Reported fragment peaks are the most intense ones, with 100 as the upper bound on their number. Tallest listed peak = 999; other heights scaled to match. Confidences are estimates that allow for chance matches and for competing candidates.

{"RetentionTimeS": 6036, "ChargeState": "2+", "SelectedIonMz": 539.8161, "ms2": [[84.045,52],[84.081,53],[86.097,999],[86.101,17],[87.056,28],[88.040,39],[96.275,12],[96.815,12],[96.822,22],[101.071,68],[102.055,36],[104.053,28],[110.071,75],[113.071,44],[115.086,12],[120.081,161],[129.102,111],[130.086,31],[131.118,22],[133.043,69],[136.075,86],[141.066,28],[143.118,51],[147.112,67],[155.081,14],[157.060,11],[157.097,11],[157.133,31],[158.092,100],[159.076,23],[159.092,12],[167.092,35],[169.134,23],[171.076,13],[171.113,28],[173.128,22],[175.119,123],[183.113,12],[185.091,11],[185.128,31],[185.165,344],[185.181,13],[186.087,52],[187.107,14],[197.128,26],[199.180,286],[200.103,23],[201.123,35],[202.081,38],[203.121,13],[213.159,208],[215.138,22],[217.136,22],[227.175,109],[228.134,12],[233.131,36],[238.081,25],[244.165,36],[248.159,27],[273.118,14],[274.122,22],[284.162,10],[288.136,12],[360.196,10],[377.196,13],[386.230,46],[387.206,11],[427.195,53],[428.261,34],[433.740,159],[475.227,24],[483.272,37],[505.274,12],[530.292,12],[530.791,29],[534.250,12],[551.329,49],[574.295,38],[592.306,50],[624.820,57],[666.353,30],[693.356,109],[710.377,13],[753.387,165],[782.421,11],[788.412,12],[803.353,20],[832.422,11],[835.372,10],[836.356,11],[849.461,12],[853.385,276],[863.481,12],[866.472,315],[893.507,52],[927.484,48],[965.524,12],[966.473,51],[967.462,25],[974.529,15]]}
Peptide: LVLSDTFKR
Assignment confidence: confident
PTMs: none
Calculated mass: 1077.6182 Da
Bonds covered: 6 of 8
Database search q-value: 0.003
Termini: one end was not made by the enzyme
Residues the ladder does not order: T6-K8
Identified fragments: 86.097 L/I immonium, 185.165 a2, 866.472 y7, 213.159 b2, 753.387 y6, 120.081 F immonium, 433.740 y7++, 175.119 y1, 158.092 y1-NH3, 84.081 K-NH3 immonium, 551.329 y4, 88.040 D immonium, 483.272 y8++, 201.123 internal LS, 666.353 y5, 173.128 internal LS-CO, 377.196 y6++, 183.113 internal LS-H2O

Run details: Sample conditions: organism: Synechococcus; treatment: cyanophage infection. Digested with trypsin. The measurements used Q Exactive as the mass spectrometer and HCD for fragmentation.